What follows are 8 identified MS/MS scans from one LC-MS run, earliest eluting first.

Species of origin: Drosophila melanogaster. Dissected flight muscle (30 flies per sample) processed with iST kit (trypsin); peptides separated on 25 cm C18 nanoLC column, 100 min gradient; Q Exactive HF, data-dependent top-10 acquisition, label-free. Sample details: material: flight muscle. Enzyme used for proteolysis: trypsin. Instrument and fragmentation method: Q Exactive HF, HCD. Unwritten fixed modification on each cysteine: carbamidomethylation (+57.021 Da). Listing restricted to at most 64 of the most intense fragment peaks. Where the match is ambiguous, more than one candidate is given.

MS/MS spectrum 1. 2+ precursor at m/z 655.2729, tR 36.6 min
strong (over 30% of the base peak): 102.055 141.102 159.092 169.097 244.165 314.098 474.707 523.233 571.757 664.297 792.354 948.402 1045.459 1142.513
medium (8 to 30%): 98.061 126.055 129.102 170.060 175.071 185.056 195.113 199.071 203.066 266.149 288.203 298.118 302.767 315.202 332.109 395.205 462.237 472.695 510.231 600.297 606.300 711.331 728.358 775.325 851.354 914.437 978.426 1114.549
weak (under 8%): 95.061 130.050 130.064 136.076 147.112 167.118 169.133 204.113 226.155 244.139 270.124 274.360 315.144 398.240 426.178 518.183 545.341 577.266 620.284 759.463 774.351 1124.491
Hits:
- DSEWQSDM(ox)APK: very high, 99%
Fragment assignments: Imm-E at 102.06; y1-18 at 129.10; y1 at 147.11; Imm-W at 159.09; a2 at 175.07; b2-18 at 185.06; b2 at 203.07; y2-18 at 226.16; y2 at 244.17; b3-18 at 314.10; y3 at 315.20; b3 at 332.11; y4-64 at 398.24; y4 at 462.24; b4 at 518.18; y5 at 577.27; y6-64 at 600.30; y6 at 664.30; y7-64 at 728.36; y7-17 at 775.33; y7 at 792.35; y8-64 at 914.44; y8 at 978.43
Another precursor seems to contribute: APPPPPEDDGYR/2 at m/z 655.80, with b2 at 169.10; b3 at 266.15; y3 at 395.21; y4 at 510.23; y7 at 851.35; y8 at 948.40; y9 at 1045.46; y10 at 1142.51

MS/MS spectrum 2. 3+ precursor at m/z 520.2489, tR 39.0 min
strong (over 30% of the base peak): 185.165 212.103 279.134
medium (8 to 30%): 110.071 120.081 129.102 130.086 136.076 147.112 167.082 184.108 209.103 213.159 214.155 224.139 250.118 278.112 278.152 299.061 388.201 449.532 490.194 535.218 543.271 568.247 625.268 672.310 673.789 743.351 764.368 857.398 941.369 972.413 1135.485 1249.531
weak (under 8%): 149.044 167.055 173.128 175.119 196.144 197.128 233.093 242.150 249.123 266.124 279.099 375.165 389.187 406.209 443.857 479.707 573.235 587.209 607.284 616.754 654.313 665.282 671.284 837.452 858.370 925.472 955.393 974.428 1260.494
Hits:
- LVPNYDNAEHQMK: very high, 99%
Fragment assignments: Imm-H at 110.07; y1-18 at 129.10; y1-17 at 130.09; Imm-Y at 136.08; y1 at 147.11; internal PN-28 at 184.11; a2 at 185.17; internal VP at 197.13; internal PN at 212.10; b2 at 213.16; internal NY-28 at 250.12; internal HQ at 266.12; internal NY at 278.11; y2 at 278.15; internal YD at 279.10; internal PNY at 375.17; y3-18 at 388.20; y3-17 at 389.19; y3 at 406.21; y11^3 at 449.53; internal PNYD at 490.19; y4 at 543.27; y9^2 at 568.25; y10-17^2 at 616.75; y10^2 at 625.27; y5-18 at 654.31; y11-17^2 at 665.28; y5 at 672.31; y11^2 at 673.79; y6 at 743.35; y7 at 857.40; y8-17 at 955.39; y8 at 972.41; y9 at 1135.49; y10 at 1249.53

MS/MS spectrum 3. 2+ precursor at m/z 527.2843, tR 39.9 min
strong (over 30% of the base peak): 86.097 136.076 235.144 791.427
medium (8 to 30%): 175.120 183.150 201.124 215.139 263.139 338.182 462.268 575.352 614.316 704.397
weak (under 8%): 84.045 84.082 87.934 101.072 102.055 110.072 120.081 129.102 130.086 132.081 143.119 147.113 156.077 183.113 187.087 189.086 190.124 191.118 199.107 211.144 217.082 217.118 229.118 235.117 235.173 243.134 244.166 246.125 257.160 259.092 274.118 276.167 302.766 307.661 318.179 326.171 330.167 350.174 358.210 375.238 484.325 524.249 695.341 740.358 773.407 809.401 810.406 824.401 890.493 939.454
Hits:
- YVSELSTVR: very high, 99%
Fragment assignments: Imm-E-18 at 84.05; Imm-L/I at 86.10; Imm-E at 102.06; Imm-Y at 136.08; y1 at 175.12; internal LS-18 at 183.11; internal ST at 189.09; internal LS at 201.12; internal EL-28 at 215.14; internal SE at 217.08; a2 at 235.14; internal EL at 243.13; y2-17 at 257.16; b2 at 263.14; internal SEL at 330.17; b3 at 350.17; y3-17 at 358.21; y3 at 375.24; y4 at 462.27; y5 at 575.35; y6 at 704.40; y7-18 at 773.41; y7 at 791.43; y8 at 890.49

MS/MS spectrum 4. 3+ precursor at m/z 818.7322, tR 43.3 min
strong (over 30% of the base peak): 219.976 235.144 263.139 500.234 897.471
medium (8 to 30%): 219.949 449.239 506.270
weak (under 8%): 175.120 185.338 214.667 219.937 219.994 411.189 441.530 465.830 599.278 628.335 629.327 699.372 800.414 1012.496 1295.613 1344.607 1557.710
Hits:
- VYIEQEQHSTQVDPTAKPPESA: high, 90%
Fragment assignments: a2 at 235.14; b2 at 263.14; internal PPES at 411.19; y9^2 at 449.24; y5 at 500.23; b10-18^2 at 599.28; y6 at 628.34; y7 at 699.37; y8 at 800.41; y9 at 897.47; y10 at 1012.50; b13 at 1557.71

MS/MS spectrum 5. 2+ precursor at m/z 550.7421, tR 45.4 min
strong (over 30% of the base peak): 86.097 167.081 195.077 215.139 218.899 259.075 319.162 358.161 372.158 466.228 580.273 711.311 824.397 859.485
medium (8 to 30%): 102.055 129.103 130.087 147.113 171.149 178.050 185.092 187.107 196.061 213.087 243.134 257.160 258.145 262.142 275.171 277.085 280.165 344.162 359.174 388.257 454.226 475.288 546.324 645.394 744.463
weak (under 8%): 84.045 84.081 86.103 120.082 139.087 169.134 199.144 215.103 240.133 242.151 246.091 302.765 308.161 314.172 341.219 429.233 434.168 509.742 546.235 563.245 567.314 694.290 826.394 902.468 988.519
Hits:
- EM(ox)LMNFGDK: very high, 99%
Fragment assignments: Imm-E-18 at 84.05; Imm-K-17 at 84.08; Imm-L/I at 86.10; a1 at 102.06; Imm-F at 120.08; y1-18 at 129.10; y1-17 at 130.09; y1 at 147.11; b2-64 at 213.09; internal MN at 246.09; b2-18 at 259.08; y2 at 262.14; b2 at 277.09; y3 at 319.16; internal LMN at 359.17; b3-18 at 372.16; internal NFGD at 434.17; y4 at 466.23; y5-17 at 563.25; y5 at 580.27; y6-17 at 694.29; y6 at 711.31; y7 at 824.40
Another precursor seems to contribute: LEDVVASIQK/2 at m/z 551.31, with b2 at 243.13; y2 at 275.17; b3 at 358.16; y3 at 388.26; y4 at 475.29; y5 at 546.32; y6 at 645.39; y7 at 744.46; y8 at 859.49

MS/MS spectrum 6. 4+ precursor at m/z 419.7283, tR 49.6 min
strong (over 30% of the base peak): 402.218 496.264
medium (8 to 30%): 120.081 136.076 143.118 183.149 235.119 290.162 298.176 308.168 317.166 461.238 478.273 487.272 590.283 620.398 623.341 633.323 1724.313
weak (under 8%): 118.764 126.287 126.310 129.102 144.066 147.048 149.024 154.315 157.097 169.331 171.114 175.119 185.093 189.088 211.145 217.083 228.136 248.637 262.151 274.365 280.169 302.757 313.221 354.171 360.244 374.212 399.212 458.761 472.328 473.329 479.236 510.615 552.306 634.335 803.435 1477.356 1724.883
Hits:
- SPIYELGLGLHPHSR: very high, 99%
Fragment assignments: Imm-Y at 136.08; internal LG-28 at 143.12; a2 at 157.10; internal LG at 171.11; y1 at 175.12; internal PI-28 at 183.15; b2 at 185.09; internal PI at 211.15; internal GLG at 228.14; internal HP at 235.12; y4^2 at 248.64; y2 at 262.15; b3-18 at 280.17; b3 at 298.18; y5^2 at 317.17; y3 at 399.21; y7^2 at 402.22; y8^2 at 458.76; b4 at 461.24; y4-17 at 479.24; y9^2 at 487.27; y4 at 496.26; b5 at 590.28; y5 at 633.32; y7 at 803.44

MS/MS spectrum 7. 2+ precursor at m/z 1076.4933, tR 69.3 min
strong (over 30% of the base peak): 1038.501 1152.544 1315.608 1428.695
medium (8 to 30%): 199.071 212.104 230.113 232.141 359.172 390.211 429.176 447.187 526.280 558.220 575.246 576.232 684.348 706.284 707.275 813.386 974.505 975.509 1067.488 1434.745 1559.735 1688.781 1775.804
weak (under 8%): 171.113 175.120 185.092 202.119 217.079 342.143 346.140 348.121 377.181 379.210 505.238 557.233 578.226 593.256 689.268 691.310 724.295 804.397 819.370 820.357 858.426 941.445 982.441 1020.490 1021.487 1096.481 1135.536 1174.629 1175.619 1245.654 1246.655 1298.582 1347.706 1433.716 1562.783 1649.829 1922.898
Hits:
- QTFSEMIYNPQEGTFFGR: very high, 99%
Fragment assignments: y1 at 175.12; a2 at 202.12; b2-18 at 212.10; b2 at 230.11; y2 at 232.14; internal SEM at 348.12; b3-18 at 359.17; b3 at 377.18; y3 at 379.21; b4-17 at 447.19; y4 at 526.28; b5-18 at 575.25; b5-17 at 576.23; b5 at 593.26; y6 at 684.35; b6-18 at 706.28; b6-17 at 707.28; b6 at 724.30; y7 at 813.39; b7-18 at 819.37; b7-17 at 820.36; y8 at 941.45; b8-18 at 982.44; y9-18 at 1020.49; y9-17 at 1021.49; y9 at 1038.50; precursor-18^2 at 1067.49; b9-18 at 1096.48; y10 at 1152.54; y11-17 at 1298.58; y11 at 1315.61; y12 at 1428.70; y13 at 1559.74; y14 at 1688.78; y15 at 1775.80; y16 at 1922.90
Another precursor seems to contribute: VASEDSGASTATVGLWIDAGSR/2 at m/z 1075.52, with b2 at 171.11; y4 at 390.21; y5 at 505.24; y7 at 804.40; y9 at 974.51; y11 at 1174.63; y12 at 1245.65

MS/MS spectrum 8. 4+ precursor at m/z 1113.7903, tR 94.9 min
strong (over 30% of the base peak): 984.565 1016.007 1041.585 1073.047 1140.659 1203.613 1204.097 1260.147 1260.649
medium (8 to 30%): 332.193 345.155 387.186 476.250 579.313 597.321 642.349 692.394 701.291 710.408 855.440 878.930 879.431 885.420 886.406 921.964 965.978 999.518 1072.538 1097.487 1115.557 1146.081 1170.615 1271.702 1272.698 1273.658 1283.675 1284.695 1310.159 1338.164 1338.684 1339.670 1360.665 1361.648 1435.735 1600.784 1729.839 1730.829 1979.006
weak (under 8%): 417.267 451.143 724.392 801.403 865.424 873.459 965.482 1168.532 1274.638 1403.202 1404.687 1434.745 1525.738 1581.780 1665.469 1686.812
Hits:
- EKEPIIYDGDLMDEEGVLDFLTSLEAMDLPDRIEEVNAK: high, 90%
Fragment assignments: y3 at 332.19; b3 at 387.19; internal YDGD at 451.14; b5-18 at 579.31; b5 at 597.32; y11^2 at 642.35; b6-18 at 692.39; b6 at 710.41; y15^2 at 865.42; b7 at 873.46; y16^2 at 921.96; y17^2 at 965.48; y18^2 at 1016.01; y19^2 at 1072.54; y19^2 isotope at 1073.05; y20^2 at 1146.08; y10 at 1170.62; y21^2 at 1203.61; y22^2 at 1260.15; y22^2 isotope at 1260.65; y11 at 1283.68; y24^2 at 1338.16; b12 at 1404.69; y14 at 1600.78; y15 at 1729.84; y15 isotope at 1730.83